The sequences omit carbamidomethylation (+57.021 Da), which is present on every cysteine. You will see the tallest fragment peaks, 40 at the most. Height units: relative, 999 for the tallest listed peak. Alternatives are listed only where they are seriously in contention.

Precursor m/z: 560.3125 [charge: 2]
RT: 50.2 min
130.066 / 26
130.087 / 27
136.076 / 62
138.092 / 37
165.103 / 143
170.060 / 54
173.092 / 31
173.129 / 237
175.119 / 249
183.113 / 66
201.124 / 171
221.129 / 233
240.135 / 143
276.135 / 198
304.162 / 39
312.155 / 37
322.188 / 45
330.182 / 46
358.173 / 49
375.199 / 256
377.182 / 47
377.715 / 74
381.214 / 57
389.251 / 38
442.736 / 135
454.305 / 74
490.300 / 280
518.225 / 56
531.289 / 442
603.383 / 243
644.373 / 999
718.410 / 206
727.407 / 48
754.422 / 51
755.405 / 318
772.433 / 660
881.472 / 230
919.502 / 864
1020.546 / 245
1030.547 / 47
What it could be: {"VTFQLK[+27.9949]AER": 0.90}
Modified residues: formylation on K6; Bond coverage: 8 of 8; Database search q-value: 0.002; Precursor neutral mass: 1118.610 Da
Peak annotations: y5 at 644.373 | y7 at 919.502 | y6 at 772.433 | y4 at 531.289 | y6-NH3 at 755.405 | y3 at 375.199 | y1 at 175.119 | y8 at 1020.546 | a2 at 173.129 | internal FQ at 276.135 | b2 at 201.124 | y6-H2O++ at 377.715 | b2-H2O at 183.113 | y6-H2O at 754.422 | y3-NH3 at 358.173 | internal TFQ at 377.182 | b3-H2O at 330.182 | y2 at 304.162

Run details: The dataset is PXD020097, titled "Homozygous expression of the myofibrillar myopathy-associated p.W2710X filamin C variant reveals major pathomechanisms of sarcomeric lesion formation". Sampled organism(s): Mus musculus. Conditions of this sample: material: soleus muscle fiber sarcoplasm, laser-microdissected; extract: tryptic digest. Digest: trypsin. Acquired on Q Exactive.